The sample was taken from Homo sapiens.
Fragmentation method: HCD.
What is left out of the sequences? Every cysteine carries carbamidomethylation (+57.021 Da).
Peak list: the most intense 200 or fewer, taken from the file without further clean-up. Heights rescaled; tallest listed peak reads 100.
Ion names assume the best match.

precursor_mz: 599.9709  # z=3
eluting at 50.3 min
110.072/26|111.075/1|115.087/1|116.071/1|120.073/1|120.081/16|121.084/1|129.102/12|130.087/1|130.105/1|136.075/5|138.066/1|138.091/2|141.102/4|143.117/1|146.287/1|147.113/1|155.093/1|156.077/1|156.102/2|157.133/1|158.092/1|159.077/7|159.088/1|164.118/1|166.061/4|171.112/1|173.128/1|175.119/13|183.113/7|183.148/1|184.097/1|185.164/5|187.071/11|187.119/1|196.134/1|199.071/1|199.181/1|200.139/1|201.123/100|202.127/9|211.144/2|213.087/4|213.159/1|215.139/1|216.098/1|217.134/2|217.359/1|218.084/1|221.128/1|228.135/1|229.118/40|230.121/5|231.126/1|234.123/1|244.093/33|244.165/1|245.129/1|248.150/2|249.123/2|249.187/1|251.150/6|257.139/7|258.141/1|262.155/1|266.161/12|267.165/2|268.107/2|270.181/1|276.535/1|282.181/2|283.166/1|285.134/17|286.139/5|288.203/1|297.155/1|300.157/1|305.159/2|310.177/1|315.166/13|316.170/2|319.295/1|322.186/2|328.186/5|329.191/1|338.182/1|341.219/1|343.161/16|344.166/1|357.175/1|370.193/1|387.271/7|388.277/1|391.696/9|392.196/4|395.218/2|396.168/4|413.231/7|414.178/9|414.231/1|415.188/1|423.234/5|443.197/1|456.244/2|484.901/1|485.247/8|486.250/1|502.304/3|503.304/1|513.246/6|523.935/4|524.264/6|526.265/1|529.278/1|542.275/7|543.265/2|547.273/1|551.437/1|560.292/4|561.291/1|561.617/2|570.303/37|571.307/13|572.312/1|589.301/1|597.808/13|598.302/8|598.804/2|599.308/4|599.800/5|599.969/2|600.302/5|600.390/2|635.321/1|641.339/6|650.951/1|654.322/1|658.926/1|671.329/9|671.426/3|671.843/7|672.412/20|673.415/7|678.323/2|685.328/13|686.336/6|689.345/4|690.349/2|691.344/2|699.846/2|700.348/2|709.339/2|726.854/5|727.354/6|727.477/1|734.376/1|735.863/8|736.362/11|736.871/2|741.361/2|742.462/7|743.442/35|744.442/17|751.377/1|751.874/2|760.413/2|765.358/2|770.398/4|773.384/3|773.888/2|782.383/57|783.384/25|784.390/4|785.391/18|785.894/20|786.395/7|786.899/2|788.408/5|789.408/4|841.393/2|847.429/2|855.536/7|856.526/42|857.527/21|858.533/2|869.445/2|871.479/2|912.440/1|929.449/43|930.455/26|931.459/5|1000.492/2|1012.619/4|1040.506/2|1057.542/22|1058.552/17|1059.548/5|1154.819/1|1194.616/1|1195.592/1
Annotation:
ion	m/z
y1 +R	175.119
y2 +F	322.186
y3 +T	423.234
y4 +F	570.303
y5 +N[Deamidated]	685.328
y6 +P	782.383
y6++	391.696
y7 +F	929.449
y8 +K	1057.542
y8++	529.278
y9 +H	1194.616
y9++	597.808
y10++ +F	671.329
y11++ +E	735.863
y12++ +V	785.391
y12+++	523.935
b2 +DL	229.118
b3 +V	328.186
b6 +EFH	741.361
b7 +K	869.445
y1-NH3	158.092
y2-NH3	305.159
y6-NH3	765.358
y8-NH3	1040.506
y9-NH3++	589.301
y11-H2O++	726.854
y11-NH3++	727.354
b3-H2O	310.177
a2	201.123
prec+++	599.969
int. LV-CO	185.164
int. PN[Deamidated]	213.087
int. LV	213.159
int. FP-CO	217.134
int. FT-CO	221.128
int. FP	245.129
int. FT	249.123
int. FH-CO	257.139
int. HK	266.161
int. FH	285.134
int. EFH-H2O	396.168
int. FHK	413.231
int. EFH	414.178
int. VEFH	513.246
int. EFHK	542.275
immonium H	110.072
immonium F	120.081
immonium H iso1	111.075
immonium F iso1	121.084
a2 iso1	202.127
b2 iso1	230.121
b2 iso2	231.126
int. FH-CO iso1	258.141
int. HK iso1	267.165
int. FH iso1	286.139
b3 iso1	329.191
y6++ iso1	392.196
int. FHK iso1	414.231
y12+++ iso1	524.264
y4 iso1	571.307
y4 iso2	572.312
y5 iso1	686.336
y11++ iso1	736.362
y6 iso1	783.384
y6 iso2	784.390
y12++ iso1	785.894
y12++ iso2	786.395
y12++ iso3	786.899
y7 iso1	930.455
y7 iso2	931.459
y8 iso1	1058.552
y8 iso2	1059.548
Rank 1: DLVEFHKFPN[Deamidated]FTFR (0.99)
Mass error: +1.3 ppm | Explained intensity: 61% | Backbone bonds with an ion: 12 of 13 | From protein: Ectonucleotide pyrophosphatase/phosphodiesterase family member 7 (ENPP7, Q6UWV6) | Neutral mass: 1796.891 Da | Residues whose order the peaks leave open: D1-L2